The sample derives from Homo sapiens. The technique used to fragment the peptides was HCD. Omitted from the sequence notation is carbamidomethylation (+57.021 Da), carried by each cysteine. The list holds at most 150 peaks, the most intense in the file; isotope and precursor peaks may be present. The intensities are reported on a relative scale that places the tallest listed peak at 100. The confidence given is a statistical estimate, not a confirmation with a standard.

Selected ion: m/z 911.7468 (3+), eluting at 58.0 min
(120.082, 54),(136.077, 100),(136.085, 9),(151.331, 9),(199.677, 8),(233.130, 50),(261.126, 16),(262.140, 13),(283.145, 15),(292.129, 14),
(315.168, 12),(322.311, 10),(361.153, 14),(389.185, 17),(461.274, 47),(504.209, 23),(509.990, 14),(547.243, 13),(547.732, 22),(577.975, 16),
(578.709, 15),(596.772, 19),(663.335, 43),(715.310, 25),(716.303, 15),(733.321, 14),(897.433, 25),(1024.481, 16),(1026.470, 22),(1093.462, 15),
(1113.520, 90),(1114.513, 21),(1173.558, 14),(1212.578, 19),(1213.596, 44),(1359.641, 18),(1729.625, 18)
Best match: PYQDQTYQ[+0.9840]SVYFVSESFSDAKDK
Probability correct: 50%
Also possible: PYQDQTYQSVYFVSESFSDAKDK at M+1 [45%]
Either deamidation, or the instrument picked a heavier isotope.
Protein: Tyrosine 3-monooxygenase (TH, P07101)
What each peak is, assuming the first: y2 (262.140) | y4 (461.274) | y6 (663.335) | y8 (897.433) | y9 (1026.470) | y10 (1113.520) | y11 (1212.578) | y12 (1359.641) | b2 (261.126) | b3 (389.185) | b4 (504.209) | b6 (733.321) | b6-H2O (715.310) | b6-NH3 (716.303) | a2 (233.130) | internal YQ (292.129) | internal DAK (315.168) | imm(F) (120.082) | imm(Y) (136.077)